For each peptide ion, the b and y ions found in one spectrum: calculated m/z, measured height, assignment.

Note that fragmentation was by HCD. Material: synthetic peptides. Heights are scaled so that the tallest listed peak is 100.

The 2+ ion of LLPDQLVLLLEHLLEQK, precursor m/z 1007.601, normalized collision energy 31
227.18 32 b(2)
275.17 17 y(2)
517.30 14 y(4)
567.31 15 b(5)
630.38 17 y(5)
680.40 15 b(6)
767.44 52 y(6)
779.47 48 b(7)
894.52 100 y(15)^2
896.48 52 y(7)
1009.57 58 y(8)
1122.65 72 y(9)
1235.74 83 y(10)
1334.80 41 y(11)

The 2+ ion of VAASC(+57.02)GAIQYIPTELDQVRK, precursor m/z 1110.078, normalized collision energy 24
303.21 7 y(2)
402.28 3 y(3)
489.21 5 b(5)
530.34 14 y(4)
546.23 3 b(6)
617.27 12 b(7)
645.37 4 y(5)
730.36 16 b(8)
758.45 9 y(6)
858.41 8 b(9)
865.98 3 y(15)^2
887.49 3 y(7)
945.99 7 y(16)^2
989.51 7 y(17)^2
1021.48 20 b(10)
1025.03 10 y(18)^2
1085.59 100 y(9)
1134.56 30 b(11)
1198.68 18 y(10)
1361.74 19 y(11)
1489.80 23 y(12)
1602.89 9 y(13)
1689.82 2 b(16)
1730.94 5 y(15)

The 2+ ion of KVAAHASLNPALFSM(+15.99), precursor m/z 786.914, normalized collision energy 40
166.05 83 y(1)
228.17 1 b(2)
253.09 100 y(2)
299.21 2 b(3)
333.19 4 b(7)^2
370.24 3 b(4)
389.73 3 b(8)^2
400.15 13 y(3)
446.75 28 b(9)^2
495.28 23 b(10)^2
507.30 15 b(5)
513.24 1 y(4)
530.80 9 b(11)^2
578.34 14 b(6)
587.34 2 b(12)^2
681.33 2 y(6)
778.46 9 b(8)
892.50 39 b(9)
989.55 2 b(10)
1060.59 9 b(11)
1173.67 4 b(12)

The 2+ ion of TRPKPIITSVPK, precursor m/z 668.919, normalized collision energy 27
147.11 12 y(1)
244.17 100 y(2)
258.16 9 b(2)
343.23 3 y(3)
430.27 3 y(4)
497.81 7 b(9)^2
531.31 4 y(5)
547.34 10 b(10)^2
806.52 4 b(7)
854.53 3 y(8)
907.57 3 b(8)
994.60 3 b(9)
1079.68 10 y(10)
1093.67 72 b(10)

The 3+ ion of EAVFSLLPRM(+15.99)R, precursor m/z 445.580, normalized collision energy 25
175.12 1 y(1)
201.09 6 b(2)
288.16 3 y(4)^2
300.16 1 b(3)
344.70 5 y(5)^2
401.24 11 y(6)^2
444.76 78 y(7)^2
518.29 100 y(8)^2
567.83 26 y(9)^2
575.31 1 y(4)
603.34 4 y(10)^2

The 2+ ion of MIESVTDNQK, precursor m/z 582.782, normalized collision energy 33
147.11 3 y(1)
245.13 50 b(2)
275.17 6 y(2)
352.68 1 y(6)^2
374.17 10 b(3)
389.21 21 y(3)
461.21 3 b(4)
504.24 17 y(4)
605.29 53 y(5)
704.36 18 y(6)
791.39 55 y(7)
920.43 100 y(8)
1033.52 13 y(9)

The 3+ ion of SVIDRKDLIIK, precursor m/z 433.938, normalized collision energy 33
147.11 49 y(1)
187.11 24 b(2)
260.20 35 y(2)
373.28 3 y(3)
443.30 12 y(7)^2
464.27 2 b(8)^2
486.36 7 y(4)
500.81 18 y(8)^2
557.35 100 y(9)^2
601.39 2 y(5)
606.89 7 y(10)^2
699.41 1 b(6)
729.49 2 y(6)
814.44 3 b(7)
927.53 3 b(8)

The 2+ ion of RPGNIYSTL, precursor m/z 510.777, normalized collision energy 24
132.10 46 y(1)
233.15 81 y(2)
254.16 5 b(2)
269.66 3 b(5)^2
311.18 1 b(3)
320.18 24 y(3)
351.19 15 b(6)^2
394.71 13 b(7)^2
425.23 8 b(4)
445.23 23 b(8)^2
483.24 8 y(4)
538.31 56 b(5)
596.33 2 y(5)
701.37 100 b(6)
788.40 100 b(7)
889.45 92 b(8)

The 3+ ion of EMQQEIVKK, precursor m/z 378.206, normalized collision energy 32
138.11 1 y(2)^2
147.11 83 y(1)
187.64 4 y(3)^2
244.18 8 y(4)^2
261.09 2 b(2)
275.21 100 y(2)
308.71 2 y(5)^2
372.73 3 y(6)^2
374.28 73 y(3)
389.15 2 b(3)
436.76 2 y(7)^2
487.36 29 y(4)
502.28 1 y(8)^2
517.21 2 b(4)
616.40 19 y(5)
646.25 1 b(5)
744.46 4 y(6)
872.52 1 y(7)

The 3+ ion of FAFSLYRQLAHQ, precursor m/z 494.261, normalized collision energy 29
147.08 18 y(1)
219.11 49 b(2)
284.14 29 y(2)
355.17 8 y(3)
366.18 2 b(3)
376.71 1 y(6)^2
443.23 1 b(7)^2
453.21 1 b(4)
458.24 6 y(7)^2
468.26 1 y(4)
507.26 1 b(8)^2
514.79 12 y(8)^2
558.30 39 y(9)^2
563.81 1 b(9)^2
596.32 1 y(5)
631.84 100 y(10)^2
667.35 45 y(11)^2
667.85 31 b(11)^2
752.42 1 y(6)
885.46 1 b(7)
915.48 2 y(7)
1013.52 1 b(8)
1028.56 1 y(8)
1115.60 1 y(9)
1126.60 1 b(9)
1197.64 1 b(10)

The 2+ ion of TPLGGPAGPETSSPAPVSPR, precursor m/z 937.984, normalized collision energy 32
175.12 2 y(1)
199.11 21 b(2)
272.17 14 y(2)
312.19 10 b(3)
359.20 18 y(3)
369.21 10 b(4)
426.23 12 b(5)
458.27 1 y(4)
523.29 1 b(6)
555.32 34 y(5)
594.32 12 b(7)
612.81 13 y(12)^2
626.36 5 y(6)
641.33 5 y(13)^2
651.35 10 b(8)
723.41 47 y(7)
725.37 44 y(15)^2
753.88 18 y(16)^2
782.39 11 y(17)^2
810.45 24 y(8)
838.93 4 y(18)^2
877.44 4 b(10)
887.46 33 y(19)^2
897.48 34 y(9)
978.49 2 b(11)
998.53 35 y(10)
1065.52 1 b(12)
1127.57 9 y(11)
1152.55 1 b(13)
1224.62 100 y(12)
1281.64 85 y(13)
1320.64 4 b(15)
1352.68 18 y(14)
1449.73 47 y(15)
1506.75 25 y(16)
1516.76 2 b(17)
1563.78 45 y(17)
1603.80 2 b(18)
1676.86 18 y(18)

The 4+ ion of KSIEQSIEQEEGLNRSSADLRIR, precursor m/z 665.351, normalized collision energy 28
175.12 11 y(1)
216.13 2 b(2)
279.20 100 y(4)^2
288.20 4 y(2)
329.22 1 b(3)
453.26 4 y(12)^3
458.26 4 b(4)
496.27 5 y(13)^3
557.39 1 y(4)
581.97 4 y(15)^3
586.32 2 b(5)
624.99 4 y(16)^3
662.68 5 y(17)^3
673.35 2 b(6)
679.39 4 y(12)^2
691.69 8 y(18)^3
734.38 9 y(19)^3
777.39 13 y(20)^3
808.43 2 y(14)^2
815.09 7 y(21)^3
844.10 21 y(22)^3
915.48 2 b(8)
936.98 4 y(16)^2
1051.50 23 b(19)^2